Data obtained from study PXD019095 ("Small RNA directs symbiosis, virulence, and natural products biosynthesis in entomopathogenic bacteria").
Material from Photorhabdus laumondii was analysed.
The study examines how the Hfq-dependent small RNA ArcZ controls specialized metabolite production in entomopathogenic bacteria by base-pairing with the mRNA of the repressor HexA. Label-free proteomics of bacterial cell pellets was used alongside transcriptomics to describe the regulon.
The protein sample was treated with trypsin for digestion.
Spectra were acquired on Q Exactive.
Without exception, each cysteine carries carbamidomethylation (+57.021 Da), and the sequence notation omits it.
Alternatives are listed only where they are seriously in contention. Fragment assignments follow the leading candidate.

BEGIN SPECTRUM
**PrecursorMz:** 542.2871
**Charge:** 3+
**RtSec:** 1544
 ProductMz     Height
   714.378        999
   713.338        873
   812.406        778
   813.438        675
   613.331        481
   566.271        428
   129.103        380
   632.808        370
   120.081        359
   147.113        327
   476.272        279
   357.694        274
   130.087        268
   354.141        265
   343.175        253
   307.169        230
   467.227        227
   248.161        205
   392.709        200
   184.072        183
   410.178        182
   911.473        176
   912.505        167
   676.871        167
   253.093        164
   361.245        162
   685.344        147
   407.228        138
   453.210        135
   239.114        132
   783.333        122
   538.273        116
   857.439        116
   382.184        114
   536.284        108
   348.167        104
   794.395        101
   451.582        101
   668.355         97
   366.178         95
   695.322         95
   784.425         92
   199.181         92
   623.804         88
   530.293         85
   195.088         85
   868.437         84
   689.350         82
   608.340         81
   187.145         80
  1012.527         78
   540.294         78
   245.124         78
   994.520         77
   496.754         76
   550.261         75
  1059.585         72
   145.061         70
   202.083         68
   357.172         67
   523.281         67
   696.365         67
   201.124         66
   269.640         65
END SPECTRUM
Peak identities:
m/z 147.113: y(1)
m/z 248.161: y(2)
m/z 361.245: y(3)
m/z 476.272: y(4)
m/z 613.331: y(5)
m/z 307.169: y(5)²⁺
m/z 714.378: y(6)
m/z 357.694: y(6)²⁺
m/z 407.228: y(7)²⁺
m/z 1059.585: y(9)
m/z 530.293: y(9)²⁺
m/z 608.340: y(11)²⁺
m/z 676.871: y(12)²⁺
m/z 523.281: y(15)³⁺
m/z 145.061: b(2)
m/z 202.083: b(3)
m/z 410.178: b(5)
m/z 566.271: b(7)
m/z 713.338: b(8)
m/z 357.172: b(8)²⁺
m/z 812.406: b(9)
m/z 911.473: b(10)
m/z 1012.527: b(11)
m/z 632.808: b(13)²⁺
m/z 689.350: b(14)²⁺
m/z 129.103: y(1)-H2O
m/z 130.087: y(1)-NH3
m/z 696.365: y(6)-H2O
m/z 668.355: y(12)-NH3²⁺
m/z 184.072: b(3)-H2O
m/z 695.322: b(8)-H2O
m/z 348.167: b(8)-H2O²⁺
m/z 794.395: b(9)-H2O
m/z 994.520: b(11)-H2O
m/z 623.804: b(13)-H2O²⁺
m/z 382.184: a(5)
m/z 538.273: a(7)
m/z 685.344: a(8)
m/z 536.284: precursor-H2O³⁺
m/z 195.088: internal HG
m/z 201.124: internal VT
m/z 239.114: internal TH
m/z 253.093: internal HD
m/z 354.141: internal THD
m/z 366.178: internal HDI
m/z 453.210: internal VTHD
m/z 467.227: internal THDI
m/z 120.081: imm. F
Peptide call: GSGAHGVFVVTHDITK
Estimated confidence: confident
Mass error: +1.6 ppm
Intensity explained: 81%
Bonds covered: 14 of 15
Measured neutral mass: 1623.839 Da
Order taken from the database: G6-V7